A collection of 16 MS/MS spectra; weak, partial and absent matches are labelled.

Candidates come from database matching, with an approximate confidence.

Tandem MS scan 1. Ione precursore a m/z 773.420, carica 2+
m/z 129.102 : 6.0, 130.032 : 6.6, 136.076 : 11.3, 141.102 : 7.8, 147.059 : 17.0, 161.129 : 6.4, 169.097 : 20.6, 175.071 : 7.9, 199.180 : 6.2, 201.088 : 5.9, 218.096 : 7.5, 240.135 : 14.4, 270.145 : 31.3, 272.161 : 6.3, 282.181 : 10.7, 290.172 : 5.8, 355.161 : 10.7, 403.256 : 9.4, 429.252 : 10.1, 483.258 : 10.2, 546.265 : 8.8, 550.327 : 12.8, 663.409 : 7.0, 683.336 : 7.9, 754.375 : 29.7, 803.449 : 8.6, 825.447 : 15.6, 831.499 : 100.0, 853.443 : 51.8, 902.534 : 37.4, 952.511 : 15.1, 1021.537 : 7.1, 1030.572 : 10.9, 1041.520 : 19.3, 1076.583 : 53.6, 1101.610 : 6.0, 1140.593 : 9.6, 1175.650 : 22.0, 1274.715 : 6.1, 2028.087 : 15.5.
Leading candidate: AEAVVC[+71.0371]APALFLE[+14.0157]K (prob. 40%) or anything else (prob. 60%)
Peak assignments: y7 at 831.499; y9 at 1076.583; y8 at 902.534; y10 at 1175.650; int AP at 169.097; int APA at 240.135; y4 at 550.327; int PAL at 282.181; int PALF at 429.252; y3 at 403.256; int AP-CO at 141.102; y5 at 663.409; y2-H2O at 272.161; y11 at 1274.715; y1-H2O at 129.102; b2 at 201.088; y2 at 290.172

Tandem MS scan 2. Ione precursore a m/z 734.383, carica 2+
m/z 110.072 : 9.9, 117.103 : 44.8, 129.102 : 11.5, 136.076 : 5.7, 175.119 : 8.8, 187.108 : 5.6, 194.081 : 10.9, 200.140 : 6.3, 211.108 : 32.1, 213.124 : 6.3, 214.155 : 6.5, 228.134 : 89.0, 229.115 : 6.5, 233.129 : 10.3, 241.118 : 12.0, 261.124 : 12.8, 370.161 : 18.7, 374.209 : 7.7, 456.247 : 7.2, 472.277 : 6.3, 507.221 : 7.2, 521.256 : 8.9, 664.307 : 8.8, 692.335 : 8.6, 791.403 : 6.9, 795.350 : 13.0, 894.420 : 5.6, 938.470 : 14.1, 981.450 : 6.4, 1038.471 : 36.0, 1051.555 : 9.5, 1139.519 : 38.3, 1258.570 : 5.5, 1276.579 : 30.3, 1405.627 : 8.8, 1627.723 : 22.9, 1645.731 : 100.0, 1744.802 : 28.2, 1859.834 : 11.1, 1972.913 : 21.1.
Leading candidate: none found

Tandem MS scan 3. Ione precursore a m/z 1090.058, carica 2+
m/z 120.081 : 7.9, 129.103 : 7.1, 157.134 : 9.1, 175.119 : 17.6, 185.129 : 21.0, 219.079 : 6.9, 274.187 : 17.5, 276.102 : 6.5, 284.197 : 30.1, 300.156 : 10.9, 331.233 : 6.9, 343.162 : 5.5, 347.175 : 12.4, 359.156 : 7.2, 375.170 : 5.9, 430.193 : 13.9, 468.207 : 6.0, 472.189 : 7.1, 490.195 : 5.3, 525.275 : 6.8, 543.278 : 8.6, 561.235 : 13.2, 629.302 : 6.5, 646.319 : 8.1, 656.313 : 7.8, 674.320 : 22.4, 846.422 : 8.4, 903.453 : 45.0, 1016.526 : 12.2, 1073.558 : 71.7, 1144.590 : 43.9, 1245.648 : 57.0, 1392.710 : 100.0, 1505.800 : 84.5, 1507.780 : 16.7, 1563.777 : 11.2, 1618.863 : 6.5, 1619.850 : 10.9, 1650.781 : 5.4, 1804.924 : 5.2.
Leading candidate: MSGVDAIIFTAGIGE[+14.0157]NSVEVR (prob. 45%) or MSGVDAIIFTAGIGENSVE[+14.0157]VR (prob. 45%) or anything else (prob. 10%)
Peak assignments (best match): y13 at 1392.710; y14 at 1505.800; y10 at 1073.558; y12 at 1245.648; y8 at 903.453; y11 at 1144.590; b7 at 674.320; int AI at 185.129; y1 at 175.119; y2 at 274.187; int NSVE at 430.193; b6 at 561.235; a4 at 347.175; y9 at 1016.526; int DAI at 300.156; int AI-CO at 157.134; y7 at 846.422; a7 at 646.319; F immonium at 120.081; b7-H2O at 656.313; int SGVD at 359.156; b5-H2O at 472.189; b2 at 219.079; b3 at 276.102; y15 at 1618.863; b4 at 375.170; int GVDA at 343.162; b5 at 490.195; y17 at 1804.924

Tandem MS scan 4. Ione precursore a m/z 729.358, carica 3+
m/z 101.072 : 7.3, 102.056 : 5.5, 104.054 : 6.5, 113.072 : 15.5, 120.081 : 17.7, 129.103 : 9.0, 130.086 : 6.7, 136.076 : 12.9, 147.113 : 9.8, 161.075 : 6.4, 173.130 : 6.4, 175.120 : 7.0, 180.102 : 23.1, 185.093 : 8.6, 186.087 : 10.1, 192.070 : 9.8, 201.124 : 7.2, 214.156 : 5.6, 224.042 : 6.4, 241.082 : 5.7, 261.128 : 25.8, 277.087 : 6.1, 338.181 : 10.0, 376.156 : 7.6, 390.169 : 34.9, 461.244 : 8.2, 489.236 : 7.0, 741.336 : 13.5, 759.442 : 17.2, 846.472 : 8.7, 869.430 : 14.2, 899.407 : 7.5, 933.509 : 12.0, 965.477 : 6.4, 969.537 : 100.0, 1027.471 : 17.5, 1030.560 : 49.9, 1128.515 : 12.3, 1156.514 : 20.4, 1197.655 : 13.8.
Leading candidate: MRE[+14.0157]YFTGQEPSSPSMALLK (prob. 20%) or MR[+14.0157]EYFTGQEPSSPSMALLK (prob. 15%) or anything else (prob. 65%)
Peak assignments (best match): y10 at 1030.560; b9 at 1156.514; F immonium at 120.081; b8 at 1027.471; y7 at 759.442; y16-H2O++ at 869.430; b5 at 741.336; Y immonium at 136.076; a9 at 1128.515; y9 at 933.509; y1 at 147.113; y1-H2O at 129.103; y8 at 846.472; b7 at 899.407; Q immonium at 101.072; y1-NH3 at 130.086; M immonium at 104.054; E immonium at 102.056

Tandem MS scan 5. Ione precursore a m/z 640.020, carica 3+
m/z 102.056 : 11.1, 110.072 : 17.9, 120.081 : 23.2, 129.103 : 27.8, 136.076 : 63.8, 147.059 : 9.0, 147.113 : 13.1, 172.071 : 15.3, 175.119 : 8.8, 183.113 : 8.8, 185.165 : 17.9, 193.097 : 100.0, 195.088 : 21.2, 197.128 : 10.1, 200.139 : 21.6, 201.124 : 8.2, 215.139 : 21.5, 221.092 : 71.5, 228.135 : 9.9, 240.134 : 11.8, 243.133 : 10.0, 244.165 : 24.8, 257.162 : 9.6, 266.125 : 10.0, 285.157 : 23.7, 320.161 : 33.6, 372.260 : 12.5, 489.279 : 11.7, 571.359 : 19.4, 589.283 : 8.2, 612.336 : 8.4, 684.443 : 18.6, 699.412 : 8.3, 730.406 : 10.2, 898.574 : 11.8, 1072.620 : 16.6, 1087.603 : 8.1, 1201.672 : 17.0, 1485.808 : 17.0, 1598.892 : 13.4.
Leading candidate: unassigned

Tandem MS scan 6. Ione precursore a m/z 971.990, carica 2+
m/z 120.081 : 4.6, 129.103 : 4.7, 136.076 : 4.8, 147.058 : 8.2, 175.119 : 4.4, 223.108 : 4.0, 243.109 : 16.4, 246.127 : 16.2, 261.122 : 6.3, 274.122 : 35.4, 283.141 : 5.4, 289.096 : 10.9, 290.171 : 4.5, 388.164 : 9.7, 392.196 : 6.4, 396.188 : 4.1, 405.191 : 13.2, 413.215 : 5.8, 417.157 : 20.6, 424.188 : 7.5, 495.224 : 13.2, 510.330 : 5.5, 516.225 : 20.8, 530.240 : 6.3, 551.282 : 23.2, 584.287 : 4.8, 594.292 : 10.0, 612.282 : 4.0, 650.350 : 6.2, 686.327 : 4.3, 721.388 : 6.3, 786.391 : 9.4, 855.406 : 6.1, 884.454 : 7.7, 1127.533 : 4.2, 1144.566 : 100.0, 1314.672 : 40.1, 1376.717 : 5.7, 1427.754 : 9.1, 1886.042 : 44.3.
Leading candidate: VC[+71.0371]NQIGIPYYAVNFE[+14.0157]K (prob. 40%) or anything else (prob. 60%)
Peak assignments: y9 at 1144.566; y11 at 1314.672; b2 at 274.122; y4 at 551.282; b4 at 516.225; int C[+71.0371]NQ at 417.157; int NQ at 243.109; a2 at 246.127; int PYYA at 495.224; int C[+71.0371]N at 289.096; int PYYAV at 594.292; b3 at 388.164; y12 at 1427.754; y7 at 884.454; int PYY at 424.188; int C[+71.0371]NQI at 530.240; y6 at 721.388; int PY at 261.122; y5 at 650.350; int NQIG at 413.215; Y immonium at 136.076; y1-H2O at 129.103; F immonium at 120.081; y2 at 290.171; b6 at 686.327; y9-NH3 at 1127.533; b5-NH3 at 612.282

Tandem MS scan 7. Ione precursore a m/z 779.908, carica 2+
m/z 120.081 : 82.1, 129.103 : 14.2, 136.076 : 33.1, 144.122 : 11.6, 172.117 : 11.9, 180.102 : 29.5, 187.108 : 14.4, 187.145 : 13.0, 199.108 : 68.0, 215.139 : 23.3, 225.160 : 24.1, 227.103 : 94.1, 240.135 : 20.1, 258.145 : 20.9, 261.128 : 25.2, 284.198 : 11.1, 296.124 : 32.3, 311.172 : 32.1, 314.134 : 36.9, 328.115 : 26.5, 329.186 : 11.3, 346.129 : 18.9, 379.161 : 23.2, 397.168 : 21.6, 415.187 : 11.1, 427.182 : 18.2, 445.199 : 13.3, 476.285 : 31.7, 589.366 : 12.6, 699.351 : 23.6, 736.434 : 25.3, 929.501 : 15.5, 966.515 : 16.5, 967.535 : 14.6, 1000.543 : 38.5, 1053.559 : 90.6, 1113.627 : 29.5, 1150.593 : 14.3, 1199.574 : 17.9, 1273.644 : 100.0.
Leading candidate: EDTVIAEYITYLK isolated at M+1 (prob. 90%)
Modifications: none | Calculated mass: 1556.7974 Da | Share of listed intensity explained: 18%
Peak assignments: y8 at 1000.543; Y immonium at 136.076; y9 at 1113.627; b3-H2O at 328.115; b3 at 346.129; b4-H2O at 427.182; y7 at 929.501; y1-H2O at 129.103; b4 at 445.199

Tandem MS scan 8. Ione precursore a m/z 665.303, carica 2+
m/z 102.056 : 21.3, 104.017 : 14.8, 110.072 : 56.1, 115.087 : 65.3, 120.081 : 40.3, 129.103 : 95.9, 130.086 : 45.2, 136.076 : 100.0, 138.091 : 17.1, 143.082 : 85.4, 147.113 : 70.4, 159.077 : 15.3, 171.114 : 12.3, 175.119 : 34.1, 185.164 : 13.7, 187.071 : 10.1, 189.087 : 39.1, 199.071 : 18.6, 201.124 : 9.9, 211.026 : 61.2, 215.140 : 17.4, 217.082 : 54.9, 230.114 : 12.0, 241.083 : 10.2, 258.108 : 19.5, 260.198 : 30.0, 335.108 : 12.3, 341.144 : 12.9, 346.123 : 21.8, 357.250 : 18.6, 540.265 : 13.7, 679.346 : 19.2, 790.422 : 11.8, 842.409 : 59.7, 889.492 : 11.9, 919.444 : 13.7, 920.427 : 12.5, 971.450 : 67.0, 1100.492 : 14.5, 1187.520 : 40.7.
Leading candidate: AASEEYNW[+3.9949]DLK (prob. 85%) or anything else (prob. 15%)
Modifications: oxidation to kynurenine on W8 | Calculated mass: 1328.5885 Da | Share of listed intensity explained: 68%
Peak assignments: Y immonium at 136.076; y1-H2O at 129.103; b2 at 143.082; y1 at 147.113; y7 at 971.450; a2 at 115.087; y6 at 842.409; int SE at 217.082; y1-NH3 at 130.086; y9 at 1187.520; int SE-CO at 189.087; y2 at 260.198; int SEE at 346.123; E immonium at 102.056; y5 at 679.346; int SE-H2O at 199.071; int AS at 159.077; y8 at 1100.492; b4-H2O at 341.144; b3 at 230.114

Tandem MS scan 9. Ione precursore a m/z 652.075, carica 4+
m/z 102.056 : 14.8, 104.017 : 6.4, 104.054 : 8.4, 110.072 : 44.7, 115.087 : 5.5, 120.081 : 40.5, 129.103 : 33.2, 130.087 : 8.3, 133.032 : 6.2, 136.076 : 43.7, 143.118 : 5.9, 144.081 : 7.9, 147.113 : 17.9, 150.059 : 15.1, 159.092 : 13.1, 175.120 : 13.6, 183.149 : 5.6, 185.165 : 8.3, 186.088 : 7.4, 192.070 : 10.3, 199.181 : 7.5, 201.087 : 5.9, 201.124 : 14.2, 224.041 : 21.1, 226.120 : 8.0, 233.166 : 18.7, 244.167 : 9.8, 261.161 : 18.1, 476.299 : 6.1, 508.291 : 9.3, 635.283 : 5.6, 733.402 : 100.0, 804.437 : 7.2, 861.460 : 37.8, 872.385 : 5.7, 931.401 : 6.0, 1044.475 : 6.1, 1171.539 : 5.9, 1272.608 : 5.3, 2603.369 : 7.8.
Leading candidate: KPLHYGETAVVHTWIEDYNGFK isolated at M+1 (prob. 60%) or anything else (prob. 40%)
Peak assignments: H immonium at 110.072; Y immonium at 136.076; F immonium at 120.081; y1-H2O at 129.103; y1 at 147.113; E immonium at 102.056; W immonium at 159.092; y1-NH3 at 130.087; b4 at 476.299; y9 at 1171.539; y7 at 872.385; y10 at 1272.608

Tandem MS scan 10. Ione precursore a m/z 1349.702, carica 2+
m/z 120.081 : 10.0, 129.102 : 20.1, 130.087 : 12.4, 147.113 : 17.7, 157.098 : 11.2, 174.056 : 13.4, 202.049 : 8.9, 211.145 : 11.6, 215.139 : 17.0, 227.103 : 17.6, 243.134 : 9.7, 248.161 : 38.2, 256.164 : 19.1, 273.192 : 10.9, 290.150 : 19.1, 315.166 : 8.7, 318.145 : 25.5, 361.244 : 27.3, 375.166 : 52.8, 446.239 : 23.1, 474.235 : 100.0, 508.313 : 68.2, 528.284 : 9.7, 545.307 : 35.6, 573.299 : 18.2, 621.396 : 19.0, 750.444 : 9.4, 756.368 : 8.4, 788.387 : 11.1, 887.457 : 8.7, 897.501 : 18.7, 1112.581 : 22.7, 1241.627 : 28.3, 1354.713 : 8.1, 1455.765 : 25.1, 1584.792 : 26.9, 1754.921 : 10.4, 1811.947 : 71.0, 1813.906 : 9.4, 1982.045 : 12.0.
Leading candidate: VGVW[+31.9898]VGSGIGGLETLESQFEIFLTK (prob. 90%)
Modifications: dioxidation on W4 | Calculated mass: 2697.3901 Da | Share of listed intensity explained: 90%
Peak assignments: b4 at 474.235; y16 at 1811.947; y4 at 508.313; int GVW[+31.9898] at 375.166; y2 at 248.161; a5 at 545.307; y10 at 1241.627; y3 at 361.244; y13 at 1584.792; int VW[+31.9898] at 318.145; y12 at 1455.765; a4 at 446.239; y9 at 1112.581; a2 at 129.102; int VW[+31.9898]-CO at 290.150; b3 at 256.164; y5 at 621.396; y7 at 897.501; b5 at 573.299; y1 at 147.113; int TL at 215.139; y1-NH3 at 130.087; y18 at 1982.045; b2 at 157.098; y15 at 1754.921; F immonium at 120.081; int LE at 243.134; y6 at 750.444; int GSGI at 315.166; b9 at 887.457; b8-H2O at 756.368; y11 at 1354.713

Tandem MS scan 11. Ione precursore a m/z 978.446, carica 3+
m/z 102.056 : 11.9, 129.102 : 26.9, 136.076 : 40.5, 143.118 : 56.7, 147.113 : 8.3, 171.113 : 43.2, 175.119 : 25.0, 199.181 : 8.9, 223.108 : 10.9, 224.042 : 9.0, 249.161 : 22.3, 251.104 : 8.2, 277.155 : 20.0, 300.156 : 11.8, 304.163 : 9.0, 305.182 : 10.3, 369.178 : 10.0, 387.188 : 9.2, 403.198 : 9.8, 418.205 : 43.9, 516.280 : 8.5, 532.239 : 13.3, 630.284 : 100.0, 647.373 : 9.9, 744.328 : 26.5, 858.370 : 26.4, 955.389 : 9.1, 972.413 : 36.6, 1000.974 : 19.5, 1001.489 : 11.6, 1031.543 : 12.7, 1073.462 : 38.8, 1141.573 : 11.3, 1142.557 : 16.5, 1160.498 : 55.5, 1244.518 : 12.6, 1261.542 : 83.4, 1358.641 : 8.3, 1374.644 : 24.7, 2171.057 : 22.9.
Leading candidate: GIESYLSEQGYSMLLTSTNNNPDNER isolated at M+1 (prob. 98%)
Modifications: none | Calculated mass: 2931.3192 Da | Share of listed intensity explained: 77%
Peak assignments: y5 at 630.284; y11 at 1261.542; a2 at 143.118; y10 at 1160.498; y3 at 418.205; b2 at 171.113; Y immonium at 136.076; y9 at 1073.462; y8 at 972.413; y6 at 744.328; y7 at 858.370; y1 at 175.119; int YL-CO at 249.161; int YL at 277.155; b5-H2O at 532.239; y11-NH3 at 1244.518; E immonium at 102.056; b3 at 300.156; int SY-CO at 223.108; b4-H2O at 369.178; b4 at 387.188; y8-NH3 at 955.389; y2 at 304.163; int SY at 251.104

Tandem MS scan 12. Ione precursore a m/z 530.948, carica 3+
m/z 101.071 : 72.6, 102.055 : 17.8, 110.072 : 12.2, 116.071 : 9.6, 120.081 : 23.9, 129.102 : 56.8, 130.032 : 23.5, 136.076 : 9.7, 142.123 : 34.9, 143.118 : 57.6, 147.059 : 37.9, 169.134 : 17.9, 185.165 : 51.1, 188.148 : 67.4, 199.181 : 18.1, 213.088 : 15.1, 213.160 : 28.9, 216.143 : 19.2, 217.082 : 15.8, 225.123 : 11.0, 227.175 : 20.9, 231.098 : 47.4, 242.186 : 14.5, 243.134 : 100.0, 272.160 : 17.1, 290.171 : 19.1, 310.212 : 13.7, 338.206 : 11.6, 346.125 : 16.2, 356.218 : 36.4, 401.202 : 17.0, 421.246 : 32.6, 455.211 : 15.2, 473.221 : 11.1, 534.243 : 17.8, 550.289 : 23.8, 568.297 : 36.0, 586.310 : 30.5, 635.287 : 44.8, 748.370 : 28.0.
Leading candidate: VIIETC[+71.0371]LLTDEE[+14.0157]K (prob. 40%) or anything else (prob. 60%)
Peak assignments: y1-H2O at 129.102; a2 at 185.165; y5 at 635.287; b2 at 213.160; y6 at 748.370; y2 at 290.171; E immonium at 102.055; y4 at 534.243; y2-H2O at 272.160; y3-H2O at 401.202

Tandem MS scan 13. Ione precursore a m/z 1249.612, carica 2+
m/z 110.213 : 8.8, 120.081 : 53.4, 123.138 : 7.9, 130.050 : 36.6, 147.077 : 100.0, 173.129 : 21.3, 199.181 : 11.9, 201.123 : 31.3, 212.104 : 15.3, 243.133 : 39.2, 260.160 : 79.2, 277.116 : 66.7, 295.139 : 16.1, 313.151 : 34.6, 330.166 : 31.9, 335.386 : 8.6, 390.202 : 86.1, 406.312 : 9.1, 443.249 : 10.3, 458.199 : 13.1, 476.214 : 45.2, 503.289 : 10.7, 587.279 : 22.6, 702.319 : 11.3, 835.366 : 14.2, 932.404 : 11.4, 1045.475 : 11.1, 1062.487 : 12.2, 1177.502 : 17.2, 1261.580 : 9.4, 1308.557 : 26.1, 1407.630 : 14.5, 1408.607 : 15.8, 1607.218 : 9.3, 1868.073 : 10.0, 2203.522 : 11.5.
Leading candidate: PNTYPFDNIDMVSIEIFELLQ (prob. 99%)
Modifications: none | Calculated mass: 2497.2087 Da | Share of listed intensity explained: 88%
Peak assignments: y1 at 147.077; int EIF at 390.202; y2 at 260.160; int FE at 277.116; F immonium at 120.081; b4 at 476.214; y2-NH3 at 243.133; y1-NH3 at 130.050; b3 at 313.151; int SIE at 330.166; int SI at 201.123; b11 at 1308.557; int PFDNI at 587.279; int SI-CO at 173.129; b10 at 1177.502; b3-H2O at 295.139; b2 at 212.104; b12 at 1407.630; b7 at 835.366; b4-H2O at 458.199; b9 at 1062.487; b6-H2O at 702.319; b9-NH3 at 1045.475; int IEIF at 503.289; int SIEI at 443.249

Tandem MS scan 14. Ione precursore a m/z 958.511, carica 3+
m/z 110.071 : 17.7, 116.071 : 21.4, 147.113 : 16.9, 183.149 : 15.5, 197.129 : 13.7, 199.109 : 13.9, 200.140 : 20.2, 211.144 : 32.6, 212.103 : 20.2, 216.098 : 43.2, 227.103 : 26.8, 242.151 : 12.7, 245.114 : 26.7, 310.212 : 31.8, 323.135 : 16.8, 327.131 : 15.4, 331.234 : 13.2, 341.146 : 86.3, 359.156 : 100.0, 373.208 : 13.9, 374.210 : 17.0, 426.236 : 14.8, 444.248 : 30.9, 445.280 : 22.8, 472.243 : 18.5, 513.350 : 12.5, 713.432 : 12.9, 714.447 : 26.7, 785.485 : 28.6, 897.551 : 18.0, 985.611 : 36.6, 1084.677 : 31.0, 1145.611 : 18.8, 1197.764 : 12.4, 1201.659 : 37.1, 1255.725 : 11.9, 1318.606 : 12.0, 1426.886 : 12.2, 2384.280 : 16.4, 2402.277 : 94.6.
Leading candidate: E[+14.0157]TNIPVFHDDQHGTAIVTVAGLVNALK (prob. 40%) or anything else (prob. 60%)
Peak assignments: b3 at 359.156; y23 at 2402.277; b3-H2O at 341.146; int TN at 216.098; y23++ at 1201.659; y10 at 985.611; int IP at 211.144; int IPV at 310.212; y11 at 1084.677; a4 at 444.248; y8 at 785.485; b2-H2O at 227.103; b2 at 245.114; y7 at 714.447; y4 at 445.280; a1 at 116.071; b4 at 472.243; H immonium at 110.071; y1 at 147.113; y23-H2O at 2384.280; int IP-CO at 183.149; int TNIP at 426.236; int PV at 197.129; y3 at 331.234; int AGL at 242.151; y12 at 1197.764; y15 at 1426.886

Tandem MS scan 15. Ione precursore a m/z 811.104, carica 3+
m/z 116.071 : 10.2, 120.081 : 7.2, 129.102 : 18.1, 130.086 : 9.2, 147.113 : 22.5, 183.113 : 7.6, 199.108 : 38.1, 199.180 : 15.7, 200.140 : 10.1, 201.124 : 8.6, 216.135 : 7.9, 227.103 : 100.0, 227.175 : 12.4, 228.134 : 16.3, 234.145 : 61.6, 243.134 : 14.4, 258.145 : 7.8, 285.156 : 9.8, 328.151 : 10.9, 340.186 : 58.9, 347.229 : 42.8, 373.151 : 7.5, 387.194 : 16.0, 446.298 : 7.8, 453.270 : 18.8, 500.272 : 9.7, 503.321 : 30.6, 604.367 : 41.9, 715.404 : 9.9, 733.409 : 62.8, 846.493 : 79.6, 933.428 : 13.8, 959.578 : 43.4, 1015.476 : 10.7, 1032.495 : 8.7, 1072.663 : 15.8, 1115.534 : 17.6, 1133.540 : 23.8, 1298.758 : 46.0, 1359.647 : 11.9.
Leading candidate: LNGFAE[+14.0157]GTEVTPELLLETGVISK (prob. 45%) or LNGFAEGTE[+14.0157]VTPELLLETGVISK (prob. 45%) or anything else (prob. 10%)
Peak assignments (best match): int PE at 227.103; y8 at 846.493; y7 at 733.409; y2 at 234.145; int PEL at 340.186; y12 at 1298.758; y9 at 959.578; y3 at 347.229; y6 at 604.367; int TP at 199.108; y5 at 503.321; b11 at 1133.540; y1 at 147.113; int PELL at 453.270; y1-H2O at 129.102; b11-H2O at 1115.534; b2 at 228.134; y10 at 1072.663; int LL-CO at 199.180; int EL at 243.134; b9 at 933.428; int LL at 227.175; b13 at 1359.647; int TPE at 328.151; b10-NH3 at 1015.476; a2 at 200.140; y7-H2O at 715.404; b3 at 285.156; y1-NH3 at 130.086; b10 at 1032.495; int VT at 201.124; y2-H2O at 216.135; y4 at 446.298; int TGV at 258.145; int VT-H2O at 183.113; F immonium at 120.081

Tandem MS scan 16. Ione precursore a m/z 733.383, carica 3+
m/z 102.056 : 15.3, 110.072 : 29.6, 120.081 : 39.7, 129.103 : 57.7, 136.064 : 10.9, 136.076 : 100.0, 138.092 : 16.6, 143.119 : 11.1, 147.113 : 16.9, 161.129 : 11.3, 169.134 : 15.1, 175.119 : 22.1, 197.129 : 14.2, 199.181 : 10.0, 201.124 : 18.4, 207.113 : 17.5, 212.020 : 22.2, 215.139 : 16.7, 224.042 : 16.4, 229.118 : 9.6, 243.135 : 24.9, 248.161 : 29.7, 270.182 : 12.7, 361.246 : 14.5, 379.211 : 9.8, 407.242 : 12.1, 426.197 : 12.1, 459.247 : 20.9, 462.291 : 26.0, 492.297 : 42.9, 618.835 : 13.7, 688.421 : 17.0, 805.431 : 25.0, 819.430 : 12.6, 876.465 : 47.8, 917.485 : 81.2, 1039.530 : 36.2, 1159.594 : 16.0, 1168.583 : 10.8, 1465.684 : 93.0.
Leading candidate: none found

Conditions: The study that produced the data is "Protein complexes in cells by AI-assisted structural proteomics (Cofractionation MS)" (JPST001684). This sample is of Bacillus subtilis subsp. subtilis str. 168 origin. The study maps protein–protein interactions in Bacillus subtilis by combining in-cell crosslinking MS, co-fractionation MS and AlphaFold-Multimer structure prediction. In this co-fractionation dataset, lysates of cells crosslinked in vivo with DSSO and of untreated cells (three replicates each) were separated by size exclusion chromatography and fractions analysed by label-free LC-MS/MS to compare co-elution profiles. The proteins had been digested by trypsin. Spectra were acquired on Q Exactive.